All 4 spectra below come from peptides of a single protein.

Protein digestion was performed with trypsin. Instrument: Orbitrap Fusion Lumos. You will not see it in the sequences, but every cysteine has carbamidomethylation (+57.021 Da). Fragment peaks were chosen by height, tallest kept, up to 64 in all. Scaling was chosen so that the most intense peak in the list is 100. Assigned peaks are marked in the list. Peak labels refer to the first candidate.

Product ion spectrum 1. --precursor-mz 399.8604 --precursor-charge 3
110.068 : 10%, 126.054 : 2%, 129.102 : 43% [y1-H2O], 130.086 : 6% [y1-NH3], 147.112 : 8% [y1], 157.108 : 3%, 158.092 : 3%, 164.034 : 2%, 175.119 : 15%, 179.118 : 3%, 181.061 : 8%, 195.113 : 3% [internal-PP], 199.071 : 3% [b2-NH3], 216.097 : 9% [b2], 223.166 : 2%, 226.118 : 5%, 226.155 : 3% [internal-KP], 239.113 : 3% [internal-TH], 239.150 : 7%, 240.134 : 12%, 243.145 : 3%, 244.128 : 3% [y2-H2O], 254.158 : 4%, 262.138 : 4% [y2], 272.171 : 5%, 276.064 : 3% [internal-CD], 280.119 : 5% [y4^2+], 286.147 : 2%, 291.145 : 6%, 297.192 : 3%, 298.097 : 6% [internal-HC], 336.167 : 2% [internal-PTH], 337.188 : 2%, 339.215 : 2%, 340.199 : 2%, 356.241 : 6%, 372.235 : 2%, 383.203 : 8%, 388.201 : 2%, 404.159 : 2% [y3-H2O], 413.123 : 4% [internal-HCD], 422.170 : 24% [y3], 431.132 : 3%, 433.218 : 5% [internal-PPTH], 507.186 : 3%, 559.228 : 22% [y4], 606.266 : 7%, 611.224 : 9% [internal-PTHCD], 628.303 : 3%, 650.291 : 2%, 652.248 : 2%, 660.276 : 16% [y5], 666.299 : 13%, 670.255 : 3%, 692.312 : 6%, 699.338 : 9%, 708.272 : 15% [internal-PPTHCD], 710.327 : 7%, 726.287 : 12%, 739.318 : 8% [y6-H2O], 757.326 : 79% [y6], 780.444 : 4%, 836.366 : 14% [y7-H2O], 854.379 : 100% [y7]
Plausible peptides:
1) SQKPPTHCDK - 99%

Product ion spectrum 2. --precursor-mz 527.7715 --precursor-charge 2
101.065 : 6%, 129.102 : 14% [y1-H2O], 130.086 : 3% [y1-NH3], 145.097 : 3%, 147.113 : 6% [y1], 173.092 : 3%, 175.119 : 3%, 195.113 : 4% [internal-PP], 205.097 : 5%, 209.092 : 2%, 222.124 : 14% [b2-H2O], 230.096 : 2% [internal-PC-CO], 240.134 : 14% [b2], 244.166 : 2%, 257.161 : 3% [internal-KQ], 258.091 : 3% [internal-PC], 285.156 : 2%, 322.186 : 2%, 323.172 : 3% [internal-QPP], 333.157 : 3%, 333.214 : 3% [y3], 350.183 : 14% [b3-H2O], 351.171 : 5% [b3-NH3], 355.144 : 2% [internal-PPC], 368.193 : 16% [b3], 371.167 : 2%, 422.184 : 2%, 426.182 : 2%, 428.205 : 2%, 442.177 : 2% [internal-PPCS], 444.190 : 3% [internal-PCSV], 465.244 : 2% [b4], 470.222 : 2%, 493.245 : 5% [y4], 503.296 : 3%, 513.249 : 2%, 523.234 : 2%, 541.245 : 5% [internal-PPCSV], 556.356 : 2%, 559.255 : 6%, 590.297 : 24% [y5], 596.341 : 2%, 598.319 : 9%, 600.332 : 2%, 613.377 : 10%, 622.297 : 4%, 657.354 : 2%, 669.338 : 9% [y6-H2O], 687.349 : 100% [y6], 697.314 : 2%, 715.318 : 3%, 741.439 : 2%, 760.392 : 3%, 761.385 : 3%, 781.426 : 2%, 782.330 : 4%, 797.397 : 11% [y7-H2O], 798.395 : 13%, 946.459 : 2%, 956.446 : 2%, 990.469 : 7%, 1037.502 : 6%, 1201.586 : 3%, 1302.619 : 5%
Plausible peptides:
1) [-17.0265]-QKQPPCSVK - 99%

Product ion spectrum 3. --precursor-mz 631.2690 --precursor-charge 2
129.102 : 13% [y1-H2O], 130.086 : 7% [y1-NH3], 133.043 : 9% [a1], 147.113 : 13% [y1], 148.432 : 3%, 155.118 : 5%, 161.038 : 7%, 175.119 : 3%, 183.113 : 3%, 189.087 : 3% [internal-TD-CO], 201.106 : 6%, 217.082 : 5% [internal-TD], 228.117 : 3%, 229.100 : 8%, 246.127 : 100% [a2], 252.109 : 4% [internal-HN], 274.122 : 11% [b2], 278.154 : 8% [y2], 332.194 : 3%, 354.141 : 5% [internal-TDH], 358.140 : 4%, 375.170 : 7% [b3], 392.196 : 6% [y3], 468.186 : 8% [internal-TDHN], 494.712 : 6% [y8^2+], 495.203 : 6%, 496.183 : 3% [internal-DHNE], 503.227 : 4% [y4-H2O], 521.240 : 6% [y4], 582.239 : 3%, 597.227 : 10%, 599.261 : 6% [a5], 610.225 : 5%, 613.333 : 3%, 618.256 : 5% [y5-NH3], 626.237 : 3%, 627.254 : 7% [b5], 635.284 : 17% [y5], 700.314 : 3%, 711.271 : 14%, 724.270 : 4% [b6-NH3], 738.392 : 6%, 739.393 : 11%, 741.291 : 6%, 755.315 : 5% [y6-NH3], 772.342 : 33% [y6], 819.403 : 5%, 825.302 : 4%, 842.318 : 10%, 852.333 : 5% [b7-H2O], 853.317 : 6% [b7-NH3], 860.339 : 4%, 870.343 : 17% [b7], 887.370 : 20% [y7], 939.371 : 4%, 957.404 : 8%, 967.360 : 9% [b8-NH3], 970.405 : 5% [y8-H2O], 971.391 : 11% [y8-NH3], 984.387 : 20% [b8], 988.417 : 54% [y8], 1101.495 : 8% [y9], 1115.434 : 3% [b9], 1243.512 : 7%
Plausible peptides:
1) CITDHNENMK - 99%

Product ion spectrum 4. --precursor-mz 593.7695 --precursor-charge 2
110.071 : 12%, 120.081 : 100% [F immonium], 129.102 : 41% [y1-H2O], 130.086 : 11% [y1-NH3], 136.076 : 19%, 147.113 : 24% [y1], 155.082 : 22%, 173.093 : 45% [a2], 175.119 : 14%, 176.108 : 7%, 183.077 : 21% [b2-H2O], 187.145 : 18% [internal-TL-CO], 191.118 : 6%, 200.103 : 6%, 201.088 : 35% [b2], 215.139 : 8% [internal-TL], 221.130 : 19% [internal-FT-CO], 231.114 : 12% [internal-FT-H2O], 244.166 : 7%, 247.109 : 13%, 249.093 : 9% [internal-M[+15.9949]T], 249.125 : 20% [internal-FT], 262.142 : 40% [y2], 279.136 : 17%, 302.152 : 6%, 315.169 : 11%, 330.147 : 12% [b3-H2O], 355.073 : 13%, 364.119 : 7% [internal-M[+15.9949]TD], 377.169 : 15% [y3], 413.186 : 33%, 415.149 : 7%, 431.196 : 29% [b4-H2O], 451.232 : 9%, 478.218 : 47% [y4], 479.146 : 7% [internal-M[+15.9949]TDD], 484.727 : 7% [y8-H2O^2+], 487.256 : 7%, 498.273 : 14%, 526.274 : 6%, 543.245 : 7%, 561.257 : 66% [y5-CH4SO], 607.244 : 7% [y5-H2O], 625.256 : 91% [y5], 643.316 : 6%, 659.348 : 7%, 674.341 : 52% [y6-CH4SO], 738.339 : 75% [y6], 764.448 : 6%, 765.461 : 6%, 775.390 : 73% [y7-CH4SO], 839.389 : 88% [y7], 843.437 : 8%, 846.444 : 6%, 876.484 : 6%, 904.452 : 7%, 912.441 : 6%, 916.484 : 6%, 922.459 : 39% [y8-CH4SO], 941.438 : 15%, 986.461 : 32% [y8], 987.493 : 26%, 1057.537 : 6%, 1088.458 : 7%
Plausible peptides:
1) EAFTLM[+15.9949]TDDK - 99%

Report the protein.
DUF4776 domain-containing protein (g.28630, A0A1B6FYN2, Cuerna arida).

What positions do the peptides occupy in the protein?
SQKPPTHCDK (259-268), EAFTLMTDDK (299-308), CITDHNENMK (319-328), QKQPPCSVK (436-444).

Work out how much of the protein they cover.
39 of 698 amino acid residues (6%).